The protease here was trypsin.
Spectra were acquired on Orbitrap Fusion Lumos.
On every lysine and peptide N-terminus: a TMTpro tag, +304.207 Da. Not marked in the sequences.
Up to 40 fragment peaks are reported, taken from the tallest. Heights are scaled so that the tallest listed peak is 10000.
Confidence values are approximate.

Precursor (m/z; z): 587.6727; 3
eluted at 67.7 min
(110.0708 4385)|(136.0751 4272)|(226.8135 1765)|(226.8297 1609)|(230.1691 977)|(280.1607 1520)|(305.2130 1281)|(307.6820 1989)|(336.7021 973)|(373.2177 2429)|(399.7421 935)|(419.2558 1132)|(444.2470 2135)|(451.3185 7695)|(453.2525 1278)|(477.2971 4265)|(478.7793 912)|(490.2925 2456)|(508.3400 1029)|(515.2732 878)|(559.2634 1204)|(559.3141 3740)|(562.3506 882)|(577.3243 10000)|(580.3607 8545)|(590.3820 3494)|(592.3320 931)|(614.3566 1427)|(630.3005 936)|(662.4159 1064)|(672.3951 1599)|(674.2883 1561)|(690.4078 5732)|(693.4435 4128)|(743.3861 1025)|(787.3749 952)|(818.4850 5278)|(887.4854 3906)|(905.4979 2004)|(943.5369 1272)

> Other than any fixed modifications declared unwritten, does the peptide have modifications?
No modification to report.

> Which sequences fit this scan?
1) NASIQSYLEK	99%

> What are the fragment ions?
immonium Y: 136.0751
cleaved tag: 305.2130
b(1): 419.2558
y(1): 451.3185
b(2): 490.2925
b(3)-H2O: 559.3141
y(2)-H2O: 562.3506
b(3): 577.3243
y(2): 580.3607
a(4): 662.4159
b(4)-H2O: 672.3951
b(4): 690.4078
y(3): 693.4435
b(6)-H2O: 887.4854
b(6): 905.4979
y(5): 943.5369